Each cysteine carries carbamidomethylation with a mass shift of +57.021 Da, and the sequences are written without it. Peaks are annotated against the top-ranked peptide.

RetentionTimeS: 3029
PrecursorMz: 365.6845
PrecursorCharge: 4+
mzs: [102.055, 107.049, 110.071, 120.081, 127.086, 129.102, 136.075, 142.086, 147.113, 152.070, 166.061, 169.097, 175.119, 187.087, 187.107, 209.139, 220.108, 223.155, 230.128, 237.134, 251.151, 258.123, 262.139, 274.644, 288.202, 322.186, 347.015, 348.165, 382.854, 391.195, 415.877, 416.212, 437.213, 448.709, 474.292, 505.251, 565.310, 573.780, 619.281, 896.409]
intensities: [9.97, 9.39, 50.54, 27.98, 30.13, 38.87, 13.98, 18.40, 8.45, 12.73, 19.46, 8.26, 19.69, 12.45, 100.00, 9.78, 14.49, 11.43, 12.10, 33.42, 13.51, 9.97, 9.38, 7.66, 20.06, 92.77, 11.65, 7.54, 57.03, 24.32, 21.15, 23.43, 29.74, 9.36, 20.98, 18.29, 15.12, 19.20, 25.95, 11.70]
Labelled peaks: Imm-E = 102.055, Imm-H = 110.071, Imm-F = 120.081, y1 = 175.119, a2 = 187.107, internal VH-CO = 209.139, internal HL-CO = 223.155, internal VH = 237.134, internal HL = 251.151, y4-NH3(2+) = 274.644, y2 = 322.186, y9(3+) = 382.854, y6(2+) = 391.195, y10(3+) = 415.877, y10(3+) isotope = 416.212, y3 = 437.213, y7(2+) = 448.709, y8(2+) = 505.251, y4 = 565.310, y9(2+) = 573.780, y7 = 896.409
Best match: DVVHLDSEKDFR
Probability correct: 99%
Modified residues: none; Theoretical neutral mass: 1458.7103 Da; Error: -1.0 ppm; Protein: Protein disulfide-isomerase A5 (PDIA5, Q14554); Residues the ladder does not order: D1-V2, S7-E8

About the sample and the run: Organism: Homo sapiens. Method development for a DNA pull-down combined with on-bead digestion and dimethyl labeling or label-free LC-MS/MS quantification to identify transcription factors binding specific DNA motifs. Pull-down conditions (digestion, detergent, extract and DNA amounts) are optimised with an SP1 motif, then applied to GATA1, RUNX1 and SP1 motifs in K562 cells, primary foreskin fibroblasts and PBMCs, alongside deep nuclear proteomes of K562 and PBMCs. Sample details: strain: K562; treatment: none (nuclear proteome); extract: nuclear extract, FASP digest; method: label-free, SAX fractionation; fraction: SAX pH 6. The protein sample was treated with trypsin for digestion. Tandem mass spectra were obtained by HCD.